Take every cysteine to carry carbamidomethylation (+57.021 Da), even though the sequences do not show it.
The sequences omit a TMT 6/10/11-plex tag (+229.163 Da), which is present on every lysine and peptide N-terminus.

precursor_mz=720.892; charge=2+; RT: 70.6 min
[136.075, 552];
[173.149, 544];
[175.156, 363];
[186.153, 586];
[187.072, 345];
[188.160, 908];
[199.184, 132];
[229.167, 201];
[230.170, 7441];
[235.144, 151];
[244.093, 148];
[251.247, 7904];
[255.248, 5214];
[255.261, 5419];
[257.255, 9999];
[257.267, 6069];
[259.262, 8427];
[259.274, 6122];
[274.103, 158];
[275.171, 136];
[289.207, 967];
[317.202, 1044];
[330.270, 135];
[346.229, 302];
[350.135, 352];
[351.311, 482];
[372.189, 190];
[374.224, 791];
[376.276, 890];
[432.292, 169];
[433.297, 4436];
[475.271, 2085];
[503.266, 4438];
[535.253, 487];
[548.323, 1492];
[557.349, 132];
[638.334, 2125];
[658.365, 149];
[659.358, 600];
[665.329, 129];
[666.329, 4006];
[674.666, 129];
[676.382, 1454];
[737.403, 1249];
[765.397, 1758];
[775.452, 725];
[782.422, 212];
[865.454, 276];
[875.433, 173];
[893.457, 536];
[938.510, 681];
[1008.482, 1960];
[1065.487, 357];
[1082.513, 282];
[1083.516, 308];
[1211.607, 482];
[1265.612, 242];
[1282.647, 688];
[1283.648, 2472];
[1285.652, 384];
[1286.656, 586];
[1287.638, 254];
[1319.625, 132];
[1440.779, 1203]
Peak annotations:
  376.28 y1 +K
  433.30 y2 +G
  548.32 y3 +D
  676.38 y4 +Q
  775.45 y5 +V
  938.51 y6 +Y
  317.20 b1 +S
  374.22 b2 +G
  503.27 b3 +E
  666.33 b4 +Y
  765.40 b5 +V
  893.46 b6 +Q
  1008.48 b7 +D
  658.37 y4-18
  659.36 y4-17
  289.21 a1
  346.23 a2
  475.27 a3
  638.33 a4
  737.40 a5
  1440.78 parent
  350.14 internal-GEY
  136.08 immonium Y
  230.17 intact tag
Candidate sequences:
  SGEYVQDGK (0.99)
Matched intensity: 40% | Bonds covered: 8 of 8 | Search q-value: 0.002 | Observed mass: 1439.769 Da

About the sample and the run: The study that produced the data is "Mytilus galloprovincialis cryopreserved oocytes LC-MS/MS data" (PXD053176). Material from Mytilus galloprovincialis was analysed. Sample conditions: material: oocytes; multiplexed conditions: seawater control, DMSO 1.5 M, ethylene glycol 1.5 M, each cryoprotectant with flash freezing or monitored slow freezing; fraction: 2. The sample was digested using trypsin. Mass spectrometer: LTQ Orbitrap Elite.